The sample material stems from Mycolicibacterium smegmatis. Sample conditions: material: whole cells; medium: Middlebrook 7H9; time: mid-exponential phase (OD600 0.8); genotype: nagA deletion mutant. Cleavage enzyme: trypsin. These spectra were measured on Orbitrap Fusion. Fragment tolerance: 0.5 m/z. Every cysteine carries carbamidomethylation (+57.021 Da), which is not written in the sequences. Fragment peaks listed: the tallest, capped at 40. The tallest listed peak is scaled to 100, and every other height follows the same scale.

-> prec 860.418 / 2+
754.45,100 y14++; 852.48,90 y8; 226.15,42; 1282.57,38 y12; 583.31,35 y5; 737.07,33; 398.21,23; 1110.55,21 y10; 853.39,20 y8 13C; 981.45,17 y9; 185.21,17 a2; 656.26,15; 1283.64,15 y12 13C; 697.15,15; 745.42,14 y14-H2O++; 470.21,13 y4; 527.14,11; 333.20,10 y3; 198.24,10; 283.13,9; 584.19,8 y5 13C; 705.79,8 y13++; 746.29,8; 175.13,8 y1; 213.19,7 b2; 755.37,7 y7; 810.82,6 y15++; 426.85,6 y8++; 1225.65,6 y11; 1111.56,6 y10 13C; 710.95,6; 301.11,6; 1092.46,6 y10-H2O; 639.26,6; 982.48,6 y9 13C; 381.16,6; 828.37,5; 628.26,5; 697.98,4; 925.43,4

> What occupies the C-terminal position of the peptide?
That is arginine (R).

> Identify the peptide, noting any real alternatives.
VLPQGDEEPGDLHSAR
Estimated confidence: confident, 99%

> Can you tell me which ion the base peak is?
That peak, m/z 754.45, is y14++: the last 14 residues (PQGDEEPGDLHSAR), charge 2+.

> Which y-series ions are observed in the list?
y1, y3, y4, y5, y7, y8, y9, y10, y11, y12, y13, y14 and y15.

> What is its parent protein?
Arginine--tRNA ligase (argS, Q9X5M0), residues 509 to 524.

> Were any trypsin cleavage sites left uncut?
None present.